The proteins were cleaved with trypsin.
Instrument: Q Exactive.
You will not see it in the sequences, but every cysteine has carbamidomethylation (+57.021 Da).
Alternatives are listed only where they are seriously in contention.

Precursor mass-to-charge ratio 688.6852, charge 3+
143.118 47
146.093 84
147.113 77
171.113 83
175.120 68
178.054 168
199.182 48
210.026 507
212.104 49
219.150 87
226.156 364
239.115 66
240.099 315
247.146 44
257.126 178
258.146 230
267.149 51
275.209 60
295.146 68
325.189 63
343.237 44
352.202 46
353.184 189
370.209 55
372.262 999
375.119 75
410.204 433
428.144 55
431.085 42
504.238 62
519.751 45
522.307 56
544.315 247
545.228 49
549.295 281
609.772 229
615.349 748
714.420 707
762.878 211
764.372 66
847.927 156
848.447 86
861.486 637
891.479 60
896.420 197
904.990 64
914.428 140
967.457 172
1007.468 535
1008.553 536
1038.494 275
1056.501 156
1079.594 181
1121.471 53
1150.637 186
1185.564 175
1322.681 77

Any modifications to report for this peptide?
No, nothing to report.

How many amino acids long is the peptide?
It has 20 residues.

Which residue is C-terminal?
Lysine, written K.

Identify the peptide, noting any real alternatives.
QQLGLSDGDAAFFVAGDPKK
Assignment confidence: 99%

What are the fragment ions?
y3 (372.262); y6 (615.349); y7 (714.420); y8 (861.486); y9 (1008.553); b4-NH3 (410.204); int PK (226.156); b2-NH3 (240.099); b11-H2O (1038.494); y5 (544.315); int GLS (258.146); y15++ (762.878); b9-H2O (896.420); b3-NH3 (353.184); y11 (1150.637); y10 (1079.594); b2 (257.126); b12-H2O (1185.564); b10-H2O (967.457); b11 (1056.501); y17++ (847.927); b9 (914.428); int FV-CO (219.150); int LG (171.113); y13 (1322.681); y1 (147.113); int SDGD (375.119); int FF (295.146); b2-H2O (239.115); y2 (275.209); b5-H2O (522.307); b3 (370.209); int FF-CO (267.149); int LG-CO (143.118); b3-H2O (352.202); int FV (247.146)